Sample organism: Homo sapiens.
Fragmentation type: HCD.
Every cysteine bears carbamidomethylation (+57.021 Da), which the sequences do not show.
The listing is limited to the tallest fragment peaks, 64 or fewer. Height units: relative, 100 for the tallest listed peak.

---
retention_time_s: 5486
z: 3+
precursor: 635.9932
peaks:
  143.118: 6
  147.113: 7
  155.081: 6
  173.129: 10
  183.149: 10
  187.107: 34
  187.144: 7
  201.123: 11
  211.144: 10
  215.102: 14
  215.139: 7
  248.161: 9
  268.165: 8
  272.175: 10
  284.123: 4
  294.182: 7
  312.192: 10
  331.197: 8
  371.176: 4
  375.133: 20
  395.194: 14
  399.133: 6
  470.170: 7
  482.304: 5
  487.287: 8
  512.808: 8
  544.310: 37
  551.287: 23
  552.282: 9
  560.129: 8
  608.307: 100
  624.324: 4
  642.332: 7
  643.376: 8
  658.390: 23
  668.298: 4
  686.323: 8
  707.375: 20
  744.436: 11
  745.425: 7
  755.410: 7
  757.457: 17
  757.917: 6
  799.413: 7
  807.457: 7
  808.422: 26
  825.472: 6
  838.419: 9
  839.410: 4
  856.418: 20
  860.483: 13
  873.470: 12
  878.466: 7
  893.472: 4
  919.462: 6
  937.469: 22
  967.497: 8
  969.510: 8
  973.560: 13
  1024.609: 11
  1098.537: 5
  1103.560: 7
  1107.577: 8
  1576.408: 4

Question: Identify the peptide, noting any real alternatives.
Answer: DVCPLTLGIETVGGVM[+15.9949]TK, firm, 99%

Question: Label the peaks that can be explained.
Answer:
| m/z | ion |
|---|---|
| 147.11 | y1 |
| 173.13 | int(TV-CO) |
| 183.15 | int(PL-CO) |
| 187.11 | a2 |
| 187.14 | int(LT-CO) |
| 201.12 | int(TV) |
| 211.14 | int(PL) |
| 215.10 | b2 |
| 215.14 | int(LT) |
| 248.16 | y2 |
| 294.18 | int(PLT-H2O) |
| 312.19 | int(PLT) |
| 331.20 | y3-CH4SO |
| 371.18 | int(CPL) |
| 375.13 | b3 |
| 395.19 | y3 |
| 487.29 | y5-CH4SO |
| 544.31 | y6-CH4SO |
| 551.29 | y5 |
| 608.31 | y6 |
| 643.38 | y7-CH4SO |
| 668.30 | b6-H2O |
| 686.32 | b6 |
| 707.38 | y7 |
| 757.92 | y15-NH3 2+ |
| 799.41 | b7 |
| 808.42 | y8 |
| 838.42 | b8-H2O |
| 856.42 | b8 |
| 873.47 | y9-CH4SO |
| 919.46 | y9-H2O |
| 937.47 | y9 |
| 969.51 | b9 |
| 1098.54 | b10 |
| 1107.58 | y11 |

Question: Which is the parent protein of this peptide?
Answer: Endoplasmic reticulum chaperone BiP (HSPA5, P11021), residues 418 to 435.